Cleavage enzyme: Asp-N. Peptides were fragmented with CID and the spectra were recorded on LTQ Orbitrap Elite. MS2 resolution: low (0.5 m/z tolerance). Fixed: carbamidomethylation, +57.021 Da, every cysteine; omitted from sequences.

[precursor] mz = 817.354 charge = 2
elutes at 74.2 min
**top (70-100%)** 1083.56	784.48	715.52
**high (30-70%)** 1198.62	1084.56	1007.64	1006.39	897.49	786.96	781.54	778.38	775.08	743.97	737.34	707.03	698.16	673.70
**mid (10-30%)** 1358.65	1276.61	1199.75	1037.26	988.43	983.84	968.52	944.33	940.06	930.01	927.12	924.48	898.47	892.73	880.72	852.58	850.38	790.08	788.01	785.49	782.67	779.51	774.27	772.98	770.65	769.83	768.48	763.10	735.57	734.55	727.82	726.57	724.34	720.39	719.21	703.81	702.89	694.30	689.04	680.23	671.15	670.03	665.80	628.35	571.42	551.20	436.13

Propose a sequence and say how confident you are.
DNQGNVRIWDCAGE
Estimated probability: 0.99

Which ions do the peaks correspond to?
y4 (436.13), y5 (551.20), y6 (737.34), y7 (850.38), y8 (1006.39), y11 (1276.61), y12^2 (702.89), b6 (628.35), b7 (784.48), b8 (897.49), b9 (1083.56), b10 (1198.62), b11 (1358.65), b12^2 (715.52), b13^2 (743.97), y8-H2O (988.43), b7+i (785.49), b8+i (898.47), b9+i (1084.56), b10+i (1199.75)

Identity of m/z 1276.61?
The ion observed at m/z 1276.61 is y11. It represents the last 11 residues (GNVRIWDCAGE), charge 1+.